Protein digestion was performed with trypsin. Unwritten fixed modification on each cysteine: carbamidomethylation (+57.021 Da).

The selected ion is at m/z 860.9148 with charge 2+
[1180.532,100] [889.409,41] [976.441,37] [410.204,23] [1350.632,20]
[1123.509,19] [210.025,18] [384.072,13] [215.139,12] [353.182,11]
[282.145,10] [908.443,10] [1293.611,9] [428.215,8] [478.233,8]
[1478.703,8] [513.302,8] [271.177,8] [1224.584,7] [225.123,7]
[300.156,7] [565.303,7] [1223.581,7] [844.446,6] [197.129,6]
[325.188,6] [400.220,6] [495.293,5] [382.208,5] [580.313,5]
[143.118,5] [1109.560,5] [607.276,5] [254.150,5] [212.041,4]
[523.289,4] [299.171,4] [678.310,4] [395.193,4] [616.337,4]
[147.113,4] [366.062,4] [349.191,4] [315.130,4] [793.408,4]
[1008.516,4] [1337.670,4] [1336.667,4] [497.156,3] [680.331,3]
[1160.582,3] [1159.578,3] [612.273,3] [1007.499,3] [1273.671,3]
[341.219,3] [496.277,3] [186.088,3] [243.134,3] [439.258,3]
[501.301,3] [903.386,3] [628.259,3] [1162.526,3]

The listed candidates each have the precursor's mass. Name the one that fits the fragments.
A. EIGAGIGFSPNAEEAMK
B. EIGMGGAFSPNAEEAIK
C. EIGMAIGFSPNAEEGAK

Choice A, EIGAGIGFSPNAEEAMK. Matched b and y ions: 15 for A, 4 for B and 4 for C.

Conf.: firm
Fragment annotation:
mz,ion
147.11,y1
186.09,int(NA)
215.14,a2
225.12,b2-H2O
243.13,b2
282.15,b3-H2O
299.17,int(IGAG)
300.16,b3
315.13,int(NAE)
349.19,y3
353.18,b4-H2O
400.22,a5
410.20,b5-H2O
428.22,b5
478.23,y4
523.29,b6-H2O
580.31,b7-H2O
607.28,y5
678.31,y6
889.41,y8
976.44,y9
1123.51,y10
1162.53,y11-H2O
1180.53,y11
1293.61,y12
1350.63,y13
1478.70,y15